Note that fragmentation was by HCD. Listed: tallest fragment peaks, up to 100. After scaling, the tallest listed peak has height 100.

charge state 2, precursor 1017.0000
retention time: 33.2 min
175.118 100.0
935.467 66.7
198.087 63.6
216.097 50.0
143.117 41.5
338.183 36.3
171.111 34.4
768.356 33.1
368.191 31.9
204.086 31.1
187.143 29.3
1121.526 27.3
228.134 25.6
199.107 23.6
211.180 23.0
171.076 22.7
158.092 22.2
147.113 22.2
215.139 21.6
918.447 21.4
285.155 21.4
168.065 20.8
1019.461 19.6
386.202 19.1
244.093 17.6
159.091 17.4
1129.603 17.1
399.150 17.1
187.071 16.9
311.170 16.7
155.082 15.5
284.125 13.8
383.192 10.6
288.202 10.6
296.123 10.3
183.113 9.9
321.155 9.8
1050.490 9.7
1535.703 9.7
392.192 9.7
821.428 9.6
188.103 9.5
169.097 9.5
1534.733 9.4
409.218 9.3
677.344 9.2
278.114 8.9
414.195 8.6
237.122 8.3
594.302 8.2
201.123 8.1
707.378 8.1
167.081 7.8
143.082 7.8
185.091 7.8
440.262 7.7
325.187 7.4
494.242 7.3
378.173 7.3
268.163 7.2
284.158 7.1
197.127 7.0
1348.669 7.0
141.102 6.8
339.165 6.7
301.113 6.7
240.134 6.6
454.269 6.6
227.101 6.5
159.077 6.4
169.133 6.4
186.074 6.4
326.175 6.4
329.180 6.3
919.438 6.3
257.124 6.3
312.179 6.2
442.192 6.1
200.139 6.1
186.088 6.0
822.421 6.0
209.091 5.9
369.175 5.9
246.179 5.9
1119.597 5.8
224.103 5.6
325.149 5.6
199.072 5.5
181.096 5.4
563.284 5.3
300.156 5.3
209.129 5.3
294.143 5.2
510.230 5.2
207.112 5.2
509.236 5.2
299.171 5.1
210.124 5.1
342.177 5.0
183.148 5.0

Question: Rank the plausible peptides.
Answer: GINTLGENIADNGGLGQAYR
Posterior probability: 0.99
Close rivals: -

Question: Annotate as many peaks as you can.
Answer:
| m/z | ion |
|---|---|
| 175.118 | y1 |
| 935.467 | y9 |
| 143.117 | a2 |
| 338.183 | y2 |
| 171.111 | b2 |
| 368.191 | b4-H2O |
| 1121.526 | y11 |
| 228.134 | internal GGL |
| 158.092 | y1-NH3 |
| 918.447 | y9-NH3 |
| 285.155 | b3 |
| 386.202 | b4 |
| 311.170 | internal INT-H2O |
| 321.155 | y2-NH3 |
| 1050.490 | y10 |
| 392.192 | y3-NH3 |
| 821.428 | y8 |
| 1534.733 | y15 |
| 409.218 | y3 |
| 414.195 | internal LGEN |
| 594.302 | y5 |
| 707.378 | y6 |
| 1348.669 | y13 |
| 301.113 | internal GEN |
| 329.180 | internal INT |
| 257.124 | internal GQA |
| 369.175 | b4-NH3 |
| 300.156 | internal LGE |
| 299.171 | internal NIA |
| 342.177 | internal NGGL |

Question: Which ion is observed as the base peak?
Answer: It is y1 at m/z 175.118: the last residue (R), charge 1+.

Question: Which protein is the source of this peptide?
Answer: Neprilysin (MME, P08473), residues 641 to 660.

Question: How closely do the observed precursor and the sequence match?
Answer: Expected m/z 1017.0060; deviation -5.9 ppm.